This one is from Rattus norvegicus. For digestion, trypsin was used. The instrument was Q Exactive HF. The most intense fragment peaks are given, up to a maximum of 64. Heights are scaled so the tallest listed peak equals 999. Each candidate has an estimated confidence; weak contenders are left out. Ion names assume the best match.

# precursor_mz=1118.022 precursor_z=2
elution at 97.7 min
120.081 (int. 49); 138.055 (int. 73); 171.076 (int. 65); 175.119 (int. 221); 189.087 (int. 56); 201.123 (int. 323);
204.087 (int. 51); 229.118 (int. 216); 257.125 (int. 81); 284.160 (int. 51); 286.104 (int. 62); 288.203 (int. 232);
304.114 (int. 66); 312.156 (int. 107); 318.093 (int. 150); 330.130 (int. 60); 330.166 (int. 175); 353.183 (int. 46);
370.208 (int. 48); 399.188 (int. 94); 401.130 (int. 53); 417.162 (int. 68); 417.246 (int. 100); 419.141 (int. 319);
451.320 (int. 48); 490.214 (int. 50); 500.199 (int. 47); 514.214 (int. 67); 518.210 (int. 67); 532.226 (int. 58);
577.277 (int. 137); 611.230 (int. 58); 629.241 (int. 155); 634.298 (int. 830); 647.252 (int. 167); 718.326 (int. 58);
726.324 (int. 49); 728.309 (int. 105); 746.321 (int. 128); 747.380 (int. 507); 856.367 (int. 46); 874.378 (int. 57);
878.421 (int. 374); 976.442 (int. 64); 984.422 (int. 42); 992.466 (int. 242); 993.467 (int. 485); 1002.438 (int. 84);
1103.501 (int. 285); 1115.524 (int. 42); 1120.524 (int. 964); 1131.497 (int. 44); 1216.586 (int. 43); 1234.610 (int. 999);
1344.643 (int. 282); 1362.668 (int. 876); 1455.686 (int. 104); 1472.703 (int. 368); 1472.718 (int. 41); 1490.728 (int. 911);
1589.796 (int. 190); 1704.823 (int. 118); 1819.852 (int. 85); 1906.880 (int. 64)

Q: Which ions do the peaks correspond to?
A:
int. TS-H2O	171.076
y1	175.119
int. TS	189.087
a2	201.123
b2	229.118
int. QQ	257.125
int. TSD-H2O	286.104
y2	288.203
int. TSD	304.114
b3-H2O	312.156
int. SDD	318.093
int. DDV	330.130
b3	330.166
int. QQL	370.208
b4-H2O	399.188
int. SDDV	417.162
y3	417.246
int. TSDD	419.141
b5-H2O	514.214
b5	532.226
y4	577.277
b6-H2O	629.241
y5	634.298
b6	647.252
a7	718.326
b7-H2O	728.309
b7	746.321
y6	747.380
b8-H2O	856.367
b8	874.378
y7	878.421
b9-H2O	984.422
y8	992.466
b9	1002.438
y9-NH3	1103.501
b10	1115.524
y9	1120.524
y10-NH3	1216.586
y11-NH3	1344.643
y12-NH3	1472.703

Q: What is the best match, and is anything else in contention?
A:
1) DLTSDDVQQLQNMLGC(cam)ELR | 99%

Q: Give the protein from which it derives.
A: cGMP-dependent 3',5'-cyclic phosphodiesterase (Pde2a, Q01062), residues 298 to 316.